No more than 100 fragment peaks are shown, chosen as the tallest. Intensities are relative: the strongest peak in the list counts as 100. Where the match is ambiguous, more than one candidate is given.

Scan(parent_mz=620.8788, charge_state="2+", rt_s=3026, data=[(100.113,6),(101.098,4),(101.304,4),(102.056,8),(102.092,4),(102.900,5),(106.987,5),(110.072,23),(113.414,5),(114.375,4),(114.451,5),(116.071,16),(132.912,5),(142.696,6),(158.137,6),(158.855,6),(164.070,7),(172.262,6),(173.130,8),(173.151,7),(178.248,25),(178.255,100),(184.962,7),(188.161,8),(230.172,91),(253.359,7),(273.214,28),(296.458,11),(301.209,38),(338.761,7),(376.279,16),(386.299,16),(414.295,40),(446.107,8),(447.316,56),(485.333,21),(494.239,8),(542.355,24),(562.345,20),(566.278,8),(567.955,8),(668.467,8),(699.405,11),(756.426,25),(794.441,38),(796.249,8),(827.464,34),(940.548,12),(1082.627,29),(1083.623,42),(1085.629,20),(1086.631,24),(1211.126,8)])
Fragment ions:
- 110.072: Imm-H
- 230.172: tag ion
- 273.214: a1
- 301.209: b1
- 376.279: y1
- 386.299: a2
- 414.295: b2
- 447.316: y2
- 485.333: b3
- 542.355: b4
- 562.345: y3
- 699.405: y4
- 756.426: y5
- 794.441: b6
- 827.464: y6
- 940.548: y7
Interpretation: [TMT6plex]-AIAGHDAK[TMT6plex], 0.99
Precursor mass error: +7.2 ppm
Share of listed intensity explained: 52%
Bond coverage: 7 of 7
Source protein: Glutamyl-tRNA(Gln) amidotransferase subunit A (gatA, B8FP46)
Residues: 229-236
Taxon: Desulfitobacterium hafniense
Neutral mass: 1239.743 Da
Cleavage: one end was not made by the enzyme
Stretches of unproven order: none

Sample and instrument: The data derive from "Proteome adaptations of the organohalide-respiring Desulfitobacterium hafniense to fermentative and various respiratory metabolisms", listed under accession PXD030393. The sample was prepared from Desulfitobacterium hafniense DCB-2. The sample: strain: DCB-2; material: cells; extract: OFF-Gel peptide fraction; fraction: 09. Protease: trypsin. Tandem mass spectra were obtained on Orbitrap Fusion Lumos by means of HCD fragmentation.